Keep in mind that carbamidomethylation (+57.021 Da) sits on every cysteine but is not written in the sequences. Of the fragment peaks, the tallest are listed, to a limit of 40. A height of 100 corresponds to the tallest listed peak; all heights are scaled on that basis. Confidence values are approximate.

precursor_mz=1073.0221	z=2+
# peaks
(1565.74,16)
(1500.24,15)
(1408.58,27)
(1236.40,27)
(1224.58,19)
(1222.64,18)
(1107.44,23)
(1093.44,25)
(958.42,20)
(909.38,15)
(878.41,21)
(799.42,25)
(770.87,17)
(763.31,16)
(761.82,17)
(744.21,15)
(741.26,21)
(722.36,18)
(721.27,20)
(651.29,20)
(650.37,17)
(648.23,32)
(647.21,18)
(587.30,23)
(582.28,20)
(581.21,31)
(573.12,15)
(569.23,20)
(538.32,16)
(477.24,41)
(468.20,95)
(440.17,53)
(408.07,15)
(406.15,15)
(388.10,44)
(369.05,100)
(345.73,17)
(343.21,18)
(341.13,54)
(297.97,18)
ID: [Gln->pyro-Glu]-QADAVLSAALEAIM[Oxidation]DAVASGDK
Probability: 90%
Also possible: n/a
Modifications: cyclisation to pyroglutamate on the N-terminus and oxidation on M14 | Molecular formula: C90H149N23O35S | Calculated monoisotopic mass: 2144.0307 Da | Mass error: -0.5 ppm | Matched intensity: 61% | Bonds covered: 10 of 21 | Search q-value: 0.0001 | Protein match: Bacterial nucleoid protein Hbs (Tery_1610, Q115D5) | Position in protein: 20-41 | Observed mass: 2144.030 Da | Order taken from the database: Q1-D3, S7-L10, A12-I13, M14-D15, A16-V17, S19-K22
Annotated peaks: 297.97: b3, 341.13: a4, 369.05: b4, 388.10: y4-H2O, 406.15: y4, 440.17: a5, 468.20: b5, 477.24: y5, 538.32: y11-H2O++, 581.21: b6, 647.21: y7, 650.37: b7-H2O, 651.29: b7-NH3, 721.27: b8-H2O, 744.21: y8-H2O, 909.38: y9, 1093.44: y11, 1222.64: y12, 1236.40: b13

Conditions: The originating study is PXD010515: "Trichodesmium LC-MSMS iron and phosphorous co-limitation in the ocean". Sampled organism(s): Trichodesmium erythraeum IMS101. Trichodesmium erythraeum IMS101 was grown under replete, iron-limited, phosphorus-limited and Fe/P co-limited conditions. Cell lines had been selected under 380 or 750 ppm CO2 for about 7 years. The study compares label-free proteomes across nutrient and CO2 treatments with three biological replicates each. The protease used was trypsin. Instrument: Orbitrap Fusion. Fragment masses are of low resolution, good to about 0.5 m/z.